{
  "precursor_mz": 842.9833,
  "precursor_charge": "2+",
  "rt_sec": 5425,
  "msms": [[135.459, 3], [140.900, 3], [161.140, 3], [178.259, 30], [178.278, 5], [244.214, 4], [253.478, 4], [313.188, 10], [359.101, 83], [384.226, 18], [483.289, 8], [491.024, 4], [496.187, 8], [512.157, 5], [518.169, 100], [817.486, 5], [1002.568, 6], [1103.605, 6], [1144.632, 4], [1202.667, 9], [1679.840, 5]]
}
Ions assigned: 817.49 = y9, 1002.57 = y12, 1103.61 = y13, 1202.67 = y14, 313.19 = b3, 384.23 = b4, 483.29 = b5
Shortlist:
1. [Carbamyl]-GLVAVVTGGASGLGLATAK 35%
Measured neutral mass: 1683.952 Da

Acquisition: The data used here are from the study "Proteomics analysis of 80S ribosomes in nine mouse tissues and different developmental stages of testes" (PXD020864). Organism(s): Mus musculus. Sample details: material: kidney; time: adult; extract: 80S ribosome (monosome) proteins. Digestion was done with trypsin. Acquired on Orbitrap Fusion Lumos with HCD.